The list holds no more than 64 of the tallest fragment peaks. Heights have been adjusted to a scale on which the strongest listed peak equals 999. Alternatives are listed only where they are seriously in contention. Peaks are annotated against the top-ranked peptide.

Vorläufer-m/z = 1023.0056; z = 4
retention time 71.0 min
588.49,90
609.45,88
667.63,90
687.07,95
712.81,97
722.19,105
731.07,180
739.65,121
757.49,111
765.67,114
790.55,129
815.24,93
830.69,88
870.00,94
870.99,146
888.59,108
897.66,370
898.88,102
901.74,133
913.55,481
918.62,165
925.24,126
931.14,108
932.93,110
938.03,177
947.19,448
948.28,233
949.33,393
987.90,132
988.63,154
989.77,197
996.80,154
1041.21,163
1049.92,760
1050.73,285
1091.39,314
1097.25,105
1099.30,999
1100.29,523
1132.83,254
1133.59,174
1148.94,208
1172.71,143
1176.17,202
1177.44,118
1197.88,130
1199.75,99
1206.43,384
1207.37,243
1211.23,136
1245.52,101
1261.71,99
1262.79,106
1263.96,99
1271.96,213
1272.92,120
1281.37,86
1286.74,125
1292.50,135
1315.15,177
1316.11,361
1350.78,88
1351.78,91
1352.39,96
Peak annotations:
609.45 → y5
918.62 → y8
989.77 → y9
1262.79 → y11
739.65 → y13++
913.55 → y16++
949.33 → y17++
1049.92 → y19++
1099.30 → y20++
1148.94 → y21++
1206.43 → y22++
1350.78 → y25++
1261.71 → b11
897.66 → b16++
947.19 → b17++
1097.25 → b20++
1132.83 → b21++
1176.17 → b22++
1315.15 → y24++ or b36+++
1263.96 → y11 iso1
Proposed peptide: TIVM[Oxidation]GVNHTEYQASMDVVSNASC[Carbamidomethyl]TTNC[Carbamidomethyl]LAPLVHVLLK (90%); else TIVMGVNHTEYQASM[Oxidation]DVVSNASC[Carbamidomethyl]TTNC[Carbamidomethyl]LAPLVHVLLK (10%)
The fragments leave the site open.
Modified residues: oxidation on M4, carbamidomethylation on C23 and carbamidomethylation on C27
Precursor error: +2.3 ppm
Matched intensity: 46%
Backbone bonds with an ion: 14 of 36
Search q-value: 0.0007
Protein match: Glyceraldehyde-3-phosphate dehydrogenase (gapC, Q43311)
Location: 144-180
Observed mass: 4087.993 Da
Order not fixed by the main ion series: T1-Y11, A13-M15, S19-N20, C23-T24, T25-N26, C27-L28, P30-V32, H33-K37

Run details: The sample was obtained from Euglena gracilis. Recorded for this sample: strain: Z1; medium: Hutner's medium; material: flagellar fraction. Proteins were proteolysed with trypsin. Acquisition: CID on LTQ Orbitrap Velos. Fragment tolerance: 0.5 m/z.